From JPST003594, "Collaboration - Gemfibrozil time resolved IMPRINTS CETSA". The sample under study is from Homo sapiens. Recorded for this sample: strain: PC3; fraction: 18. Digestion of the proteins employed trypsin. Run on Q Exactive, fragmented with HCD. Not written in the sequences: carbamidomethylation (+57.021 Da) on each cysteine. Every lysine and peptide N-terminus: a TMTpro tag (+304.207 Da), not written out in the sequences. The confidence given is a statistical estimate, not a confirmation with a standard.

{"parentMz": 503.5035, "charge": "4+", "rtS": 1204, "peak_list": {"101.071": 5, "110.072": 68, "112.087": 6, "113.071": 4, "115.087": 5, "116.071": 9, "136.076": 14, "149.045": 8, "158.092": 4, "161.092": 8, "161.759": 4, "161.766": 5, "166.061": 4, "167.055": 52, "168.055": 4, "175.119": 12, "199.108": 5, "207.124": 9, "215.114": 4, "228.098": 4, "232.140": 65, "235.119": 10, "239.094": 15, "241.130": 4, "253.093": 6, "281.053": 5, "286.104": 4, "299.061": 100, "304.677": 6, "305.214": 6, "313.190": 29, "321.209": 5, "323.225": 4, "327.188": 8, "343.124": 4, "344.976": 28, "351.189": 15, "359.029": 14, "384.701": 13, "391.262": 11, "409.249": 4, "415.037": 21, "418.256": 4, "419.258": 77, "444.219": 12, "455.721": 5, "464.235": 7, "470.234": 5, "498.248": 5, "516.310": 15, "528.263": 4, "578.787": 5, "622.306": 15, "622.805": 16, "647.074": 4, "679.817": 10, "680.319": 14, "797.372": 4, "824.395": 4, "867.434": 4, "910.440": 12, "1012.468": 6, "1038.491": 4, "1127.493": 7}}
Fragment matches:
175.12 → y1 +R
232.14 → y2 +G
444.22 → y4 +PD
351.19 → y6++ +TR
464.24 → y8++ +PE
528.26 → y10++ +GA
578.79 → y11++ +T
622.31 → y12++ +S
679.82 → y13++ +D
419.26 → b1 +N
516.31 → b2 +P
327.19 → b3++ +H
384.70 → b4++ +D
158.09 → y1-NH3
215.11 → y2-NH3
910.44 → y8-NH3
455.72 → y8-NH3++
1038.49 → y10-NH3
498.25 → b7-H2O++
391.26 → a1
207.12 → PH-CO internal
235.12 → PH internal
253.09 → HD internal
470.23 → TRPD internal
110.07 → Imm-H
112.09 → Imm-R-NH3
305.21 → intact tag
622.81 → y12++ 13C
680.32 → y13++ 13C
Proposed sequence: NPHDSTGAPETRPDGR [0.99]
Modifications: only the fixed ones; Elemental formula: C76[13C]7H132N26[15N]2O30; Mass error: +0.5 ppm; Explained intensity: 52%; Cleavages seen: 11 of 15; Taxon: Homo sapiens